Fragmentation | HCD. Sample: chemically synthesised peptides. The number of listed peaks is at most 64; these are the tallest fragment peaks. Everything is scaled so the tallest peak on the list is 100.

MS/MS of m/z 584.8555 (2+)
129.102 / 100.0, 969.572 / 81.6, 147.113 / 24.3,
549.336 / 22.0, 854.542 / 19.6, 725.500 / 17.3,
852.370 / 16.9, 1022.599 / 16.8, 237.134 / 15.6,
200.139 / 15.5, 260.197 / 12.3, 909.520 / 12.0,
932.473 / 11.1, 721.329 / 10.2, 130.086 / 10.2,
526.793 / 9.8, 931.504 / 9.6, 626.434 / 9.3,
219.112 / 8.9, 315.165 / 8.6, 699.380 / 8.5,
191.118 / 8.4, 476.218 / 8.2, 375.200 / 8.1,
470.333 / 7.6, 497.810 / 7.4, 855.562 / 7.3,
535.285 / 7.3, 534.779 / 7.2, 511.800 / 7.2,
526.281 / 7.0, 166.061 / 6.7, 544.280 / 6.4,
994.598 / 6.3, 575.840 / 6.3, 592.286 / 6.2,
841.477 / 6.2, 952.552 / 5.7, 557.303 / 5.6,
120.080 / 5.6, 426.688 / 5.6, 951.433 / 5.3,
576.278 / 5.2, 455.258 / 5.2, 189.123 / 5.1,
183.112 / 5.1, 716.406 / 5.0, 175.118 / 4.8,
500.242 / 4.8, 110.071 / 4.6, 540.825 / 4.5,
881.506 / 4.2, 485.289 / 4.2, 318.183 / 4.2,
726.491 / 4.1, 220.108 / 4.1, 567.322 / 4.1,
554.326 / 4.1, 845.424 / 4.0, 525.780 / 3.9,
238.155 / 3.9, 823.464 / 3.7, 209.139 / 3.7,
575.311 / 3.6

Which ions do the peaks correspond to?
147.113 y1 | 260.197 y2 | 470.333 y4 | 626.434 y5 | 725.500 y6 | 854.542 y7 | 969.572 y8 | 485.289 y8++ | 549.336 y9++ | 200.139 b2 | 315.165 b3 | 699.380 b6 | 909.520 b8 | 455.258 b8++ | 1022.599 b9 | 511.800 b9++ | 129.102 y1-H2O | 130.086 y1-NH3 | 952.552 y8-NH3 | 540.825 y9-NH3++ | 183.112 b2-NH3 | 994.598 a9 | 500.242 internal DEVR

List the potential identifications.
AKDEVRPLLK, 0.99

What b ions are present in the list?
b2, b3, b6, b8 and b9.

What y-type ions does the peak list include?
y1, y2, y4, y5, y6, y7, y8 and y9.

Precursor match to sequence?
A theoretical m/z of 584.8561 puts the error at -0.9 ppm.

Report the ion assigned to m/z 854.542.
m/z 854.542 is identified as y7, representing the last 7 residues (EVRPLLK), charge 1+.